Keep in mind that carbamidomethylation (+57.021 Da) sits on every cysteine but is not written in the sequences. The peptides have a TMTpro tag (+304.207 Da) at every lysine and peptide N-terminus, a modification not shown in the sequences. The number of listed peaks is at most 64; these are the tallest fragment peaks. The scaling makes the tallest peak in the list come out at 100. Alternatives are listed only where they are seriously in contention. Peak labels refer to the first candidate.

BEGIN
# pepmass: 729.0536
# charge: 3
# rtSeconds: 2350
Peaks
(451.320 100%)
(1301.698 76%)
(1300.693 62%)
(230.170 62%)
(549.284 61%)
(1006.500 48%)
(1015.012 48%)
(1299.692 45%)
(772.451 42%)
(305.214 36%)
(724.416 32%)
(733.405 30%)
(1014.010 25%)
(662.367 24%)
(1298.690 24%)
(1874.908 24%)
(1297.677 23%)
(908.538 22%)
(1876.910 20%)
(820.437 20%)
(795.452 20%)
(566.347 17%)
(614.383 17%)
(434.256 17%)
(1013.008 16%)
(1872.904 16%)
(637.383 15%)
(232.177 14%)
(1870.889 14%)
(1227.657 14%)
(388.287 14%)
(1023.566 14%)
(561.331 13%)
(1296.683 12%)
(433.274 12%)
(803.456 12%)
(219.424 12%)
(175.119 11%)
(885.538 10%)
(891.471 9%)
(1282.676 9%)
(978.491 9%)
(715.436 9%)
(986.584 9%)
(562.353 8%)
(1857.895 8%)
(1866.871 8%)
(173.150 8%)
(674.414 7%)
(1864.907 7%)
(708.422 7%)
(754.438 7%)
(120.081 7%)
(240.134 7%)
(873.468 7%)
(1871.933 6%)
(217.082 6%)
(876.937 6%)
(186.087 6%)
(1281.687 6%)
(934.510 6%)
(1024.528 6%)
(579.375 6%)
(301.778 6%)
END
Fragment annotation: y1+ = 451.320 | y2+ = 579.375 | y3+ = 708.422 | y11++ = 876.937 | b1+ = 433.274 | b2+ = 561.331 | b3+ = 674.414 | b4+ = 803.456 | b5+ = 934.510 | y2-NH3+ = 562.353 | y4-NH3+ = 820.437 | whole tag = 305.214
Call: QQLEMEREEEQK
Estimated probability: 99%
Mods: only the fixed ones
Backbone bonds with an ion: 8 of 11
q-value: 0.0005
Neutral mass: 2184.139 Da
Probably co-isolated: EDLASADK [z=2] - b2+ = 549.284 | y2+ = 566.347 | y3+ = 637.383 | b3+ = 662.367 | y4+ = 724.416 | b4+ = 733.405 | y5+ = 795.452 | b6+ = 891.471 | y6+ = 908.538 | b7+ = 1006.500 | y7+ = 1023.566

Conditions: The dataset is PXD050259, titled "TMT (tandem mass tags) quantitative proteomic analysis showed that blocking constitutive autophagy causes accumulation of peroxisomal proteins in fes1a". Species of origin: Arabidopsis thaliana. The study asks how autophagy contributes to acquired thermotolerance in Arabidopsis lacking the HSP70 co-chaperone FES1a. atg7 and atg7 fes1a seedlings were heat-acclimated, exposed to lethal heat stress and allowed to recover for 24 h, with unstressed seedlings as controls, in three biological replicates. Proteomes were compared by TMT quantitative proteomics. Experimental condition: material: seedlings; medium: MS solid medium. Enzyme: trypsin. The measurements used Q Exactive HF as the mass spectrometer and HCD for fragmentation.